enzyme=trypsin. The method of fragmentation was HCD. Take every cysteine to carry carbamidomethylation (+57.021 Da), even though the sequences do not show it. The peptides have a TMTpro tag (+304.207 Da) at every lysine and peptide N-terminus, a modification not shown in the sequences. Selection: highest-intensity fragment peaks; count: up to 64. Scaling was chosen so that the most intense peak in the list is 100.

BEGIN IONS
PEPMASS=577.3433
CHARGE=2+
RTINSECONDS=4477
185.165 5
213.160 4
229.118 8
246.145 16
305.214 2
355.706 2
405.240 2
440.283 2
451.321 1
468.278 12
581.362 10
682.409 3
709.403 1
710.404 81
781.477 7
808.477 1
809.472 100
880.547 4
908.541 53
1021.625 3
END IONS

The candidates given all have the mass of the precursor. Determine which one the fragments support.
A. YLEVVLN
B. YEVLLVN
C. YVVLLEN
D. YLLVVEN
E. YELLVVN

Option: A; peptide: YLEVVLN. b and y ions that find a matching peak: 7 for A, 3 for B, 2 for C, 3 for D and 3 for E.

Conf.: very strong
Ion assignments:
mz,ion
809.47,b4
710.40,b3
908.54,b5
246.15,y2
468.28,b1
581.36,b2
229.12,y2-NH3
781.48,a4
185.17,internal VL-CO
880.55,a5
213.16,internal VL
682.41,a3
1021.63,b6
440.28,a1
305.21,intact tag